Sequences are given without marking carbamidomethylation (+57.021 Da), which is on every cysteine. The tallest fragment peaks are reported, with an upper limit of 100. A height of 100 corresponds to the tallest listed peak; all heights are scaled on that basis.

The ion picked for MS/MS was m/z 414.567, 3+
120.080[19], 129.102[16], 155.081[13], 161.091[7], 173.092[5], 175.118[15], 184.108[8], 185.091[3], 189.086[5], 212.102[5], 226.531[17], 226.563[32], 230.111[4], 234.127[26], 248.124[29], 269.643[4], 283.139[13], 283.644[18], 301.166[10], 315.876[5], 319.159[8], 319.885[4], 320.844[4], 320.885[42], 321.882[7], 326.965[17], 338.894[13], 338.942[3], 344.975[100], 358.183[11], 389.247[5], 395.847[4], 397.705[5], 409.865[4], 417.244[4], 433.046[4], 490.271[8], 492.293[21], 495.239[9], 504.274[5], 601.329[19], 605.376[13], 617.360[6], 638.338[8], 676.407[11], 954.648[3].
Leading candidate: RGSGHAAIFVAR 0.99
Mods: none
Observed mass: 1240.679 Da
Explained peaks:
- immonium F, 120.080
- y1, 175.118
- b5++, 248.124
- b6++, 283.644
- b3, 301.166
- b7++, 319.159
- b4, 358.183
- y4, 492.293
- b5, 495.239
- y5, 605.376
- y6, 676.407

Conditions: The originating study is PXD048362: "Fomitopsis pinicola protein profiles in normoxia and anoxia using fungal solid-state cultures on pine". In terms of species, the sample is from Fomitopsis pinicola. The peptides result from digestion with trypsin. The instrument was Orbitrap Exploris 480.